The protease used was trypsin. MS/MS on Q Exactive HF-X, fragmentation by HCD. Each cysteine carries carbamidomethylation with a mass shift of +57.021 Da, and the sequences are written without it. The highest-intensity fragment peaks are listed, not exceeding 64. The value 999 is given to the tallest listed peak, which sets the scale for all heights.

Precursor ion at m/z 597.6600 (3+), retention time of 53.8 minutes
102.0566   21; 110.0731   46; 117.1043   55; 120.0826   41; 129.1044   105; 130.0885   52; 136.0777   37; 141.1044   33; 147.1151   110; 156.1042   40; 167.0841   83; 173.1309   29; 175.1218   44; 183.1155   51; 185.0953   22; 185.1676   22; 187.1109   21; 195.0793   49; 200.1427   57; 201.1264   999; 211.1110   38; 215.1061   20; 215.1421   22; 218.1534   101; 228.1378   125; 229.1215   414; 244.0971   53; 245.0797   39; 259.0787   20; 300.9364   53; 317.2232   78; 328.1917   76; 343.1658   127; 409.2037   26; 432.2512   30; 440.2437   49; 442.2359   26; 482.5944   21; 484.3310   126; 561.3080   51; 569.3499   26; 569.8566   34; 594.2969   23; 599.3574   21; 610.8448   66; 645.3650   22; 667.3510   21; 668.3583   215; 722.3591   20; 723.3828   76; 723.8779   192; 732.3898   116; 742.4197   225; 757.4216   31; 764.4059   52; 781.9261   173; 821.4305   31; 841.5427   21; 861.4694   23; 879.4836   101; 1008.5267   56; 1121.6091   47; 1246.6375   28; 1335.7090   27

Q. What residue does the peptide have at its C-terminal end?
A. Residue: lysine (K).

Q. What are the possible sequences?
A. {"DIVQDVLEHPNVDVAK": "high"}

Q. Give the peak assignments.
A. 147.1151 y1, 218.1534 y2, 317.2232 y3, 432.2512 y4, 645.3650 y6, 742.4197 y7, 879.4836 y8, 440.2437 y8++, 1008.5267 y9, 1121.6091 y10, 561.3080 y10++, 610.8448 y11++, 1335.7090 y12, 668.3583 y12++, 732.3898 y13++, 781.9261 y14++, 229.1215 b2, 328.1917 b3, 129.1044 y1-H2O, 130.0885 y1-NH3, 200.1427 y2-H2O, 861.4694 y8-H2O, 723.3828 y13-H2O++, 723.8779 y13-NH3++, 211.1110 b2-H2O, 201.1264 a2, 187.1109 int. DV-CO, 215.1061 int. DV, 228.1378 int. VQ, 244.0971 int. QD, 343.1658 int. VQD, 442.2359 int. VQDV, 102.0566 imm E, 110.0731 imm H

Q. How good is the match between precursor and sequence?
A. The calculated m/z is 597.6476, so the error is +20.7 ppm.